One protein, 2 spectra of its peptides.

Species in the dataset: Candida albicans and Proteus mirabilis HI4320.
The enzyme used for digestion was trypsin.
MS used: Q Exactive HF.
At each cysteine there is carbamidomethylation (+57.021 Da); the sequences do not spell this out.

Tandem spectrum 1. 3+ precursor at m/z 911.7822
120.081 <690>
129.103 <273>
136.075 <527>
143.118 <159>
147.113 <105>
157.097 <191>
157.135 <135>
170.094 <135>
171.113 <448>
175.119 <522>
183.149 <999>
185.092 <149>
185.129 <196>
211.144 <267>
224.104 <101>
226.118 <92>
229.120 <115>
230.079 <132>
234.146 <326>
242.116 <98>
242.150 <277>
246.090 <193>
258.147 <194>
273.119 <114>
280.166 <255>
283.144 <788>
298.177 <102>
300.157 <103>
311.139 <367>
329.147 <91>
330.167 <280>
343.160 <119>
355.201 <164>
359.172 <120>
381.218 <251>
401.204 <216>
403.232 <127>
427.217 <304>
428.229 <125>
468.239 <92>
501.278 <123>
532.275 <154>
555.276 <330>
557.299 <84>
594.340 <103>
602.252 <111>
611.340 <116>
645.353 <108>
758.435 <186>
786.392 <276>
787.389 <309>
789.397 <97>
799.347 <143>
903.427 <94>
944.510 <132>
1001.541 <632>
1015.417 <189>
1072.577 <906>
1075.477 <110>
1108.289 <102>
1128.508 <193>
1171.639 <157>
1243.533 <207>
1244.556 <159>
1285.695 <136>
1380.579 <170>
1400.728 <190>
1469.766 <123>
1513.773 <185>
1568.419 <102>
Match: IGSPITDLALQMLHDITDEDSSFSK
Chance of being right: 99%
Peaks accounted for: 147.113 y1+ | 234.146 y2+ | 381.218 y3+ | 468.239 y4+ | 555.276 y5+ | 799.347 y7+ | 1015.417 y9+ | 1128.508 y10+ | 1243.533 y11+ | 1380.579 y12+ | 171.113 b2+ | 258.147 b3+ | 355.201 b4+ | 129.103 y1-H2O+ | 143.118 a2+ | 224.104 internal-GSP-H2O | 242.116 internal-GSP | 280.166 internal-SPI-H2O | 298.177 internal-SPI | 300.157 internal-DLA | 330.167 internal-ITD | 401.204 internal-TDLA | 427.217 internal-PITD | 611.340 internal-PITDLA | 120.081 immonium F
Likely co-fragmented peptide: YFLDNVAGWILELDR, 2+, precursor 912.47. Ions: 175.119 y1+ | 311.139 b2+ | 403.232 y3+ | 532.275 y4+ | 645.353 y5+ | 1001.541 y8+ | 1072.577 y9+ | 1285.695 y11+

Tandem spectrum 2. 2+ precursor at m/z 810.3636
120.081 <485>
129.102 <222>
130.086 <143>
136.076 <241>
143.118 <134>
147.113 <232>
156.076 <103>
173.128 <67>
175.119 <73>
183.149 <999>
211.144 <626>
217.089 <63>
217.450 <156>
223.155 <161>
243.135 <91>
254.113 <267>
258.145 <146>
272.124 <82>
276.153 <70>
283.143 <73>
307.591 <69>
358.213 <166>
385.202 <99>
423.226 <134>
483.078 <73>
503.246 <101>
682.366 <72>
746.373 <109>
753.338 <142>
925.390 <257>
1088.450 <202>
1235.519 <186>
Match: SSPLFYGDSNEFEK
Chance of being right: 99%
Peaks accounted for: 147.113 y1+ | 276.153 y2+ | 423.226 y3+ | 753.338 y6+ | 925.390 y8+ | 1088.450 y9+ | 1235.519 y10+ | 272.124 b3+ | 385.202 b4+ | 129.102 y1-H2O+ | 130.086 y1-NH3+ | 258.145 y2-H2O+ | 254.113 b3-H2O+ | 183.149 internal-PL-CO | 211.144 internal-PL | 358.213 internal-PLF | 120.081 immonium F | 136.076 immonium Y

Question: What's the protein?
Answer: Transcriptional regulator (PMI2799, B4EYW3, Proteus mirabilis).

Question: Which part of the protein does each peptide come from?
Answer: SSPLFYGDSNEFEK (2-15), IGSPITDLALQMLHDITDEDSSFSK (74-98).

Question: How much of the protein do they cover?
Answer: Together they cover 39 out of 234 residues (17%).